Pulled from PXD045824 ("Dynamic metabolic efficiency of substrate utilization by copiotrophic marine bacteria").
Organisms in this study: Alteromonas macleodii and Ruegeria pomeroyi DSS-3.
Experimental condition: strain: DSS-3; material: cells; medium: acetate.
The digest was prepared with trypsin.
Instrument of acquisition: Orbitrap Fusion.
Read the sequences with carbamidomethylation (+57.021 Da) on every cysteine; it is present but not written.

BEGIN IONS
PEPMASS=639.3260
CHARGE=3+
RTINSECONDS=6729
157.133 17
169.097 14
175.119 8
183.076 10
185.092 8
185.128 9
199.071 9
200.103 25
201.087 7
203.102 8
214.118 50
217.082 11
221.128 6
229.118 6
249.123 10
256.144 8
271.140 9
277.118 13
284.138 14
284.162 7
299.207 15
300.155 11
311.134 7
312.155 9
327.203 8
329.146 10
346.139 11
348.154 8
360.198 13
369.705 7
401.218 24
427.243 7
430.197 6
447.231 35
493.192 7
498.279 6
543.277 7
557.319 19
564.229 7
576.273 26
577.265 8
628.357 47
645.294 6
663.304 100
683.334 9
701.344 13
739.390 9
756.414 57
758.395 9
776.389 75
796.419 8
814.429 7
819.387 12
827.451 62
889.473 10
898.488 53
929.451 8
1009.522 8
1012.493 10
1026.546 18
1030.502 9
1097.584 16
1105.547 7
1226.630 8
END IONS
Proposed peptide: AAAIDTFEAQAAQARPWV
Conf.: near certain, 99%
PTMs: none | Molecular formula: C86H130N24O26 | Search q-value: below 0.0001 | Source protein: 3-isopropylmalate dehydratase small subunit (leuD, Q5LX07) | Protein positions: 184-201 | Protein's organism: Ruegeria pomeroyi | Order taken from the database: D5-T6, P16-V18
Explained peaks: b3 (214.118), internal-AQA (271.140), a4 (299.207), internal-AID (300.155), internal-EAQ-H2O (311.134), b4 (327.203), internal-EAQ (329.146), internal-FEA (348.154), y3 (401.218), internal-AQAR (427.243), internal-DTFE (493.192), b6 (543.277), y4 (557.319), y5 (628.357), y6-NH3 (739.390), y6 (756.414), b8 (819.387), y7 (827.451), y8 (898.488), y9-NH3 (1009.522), y9 (1026.546), y10 (1097.584), y11 (1226.630)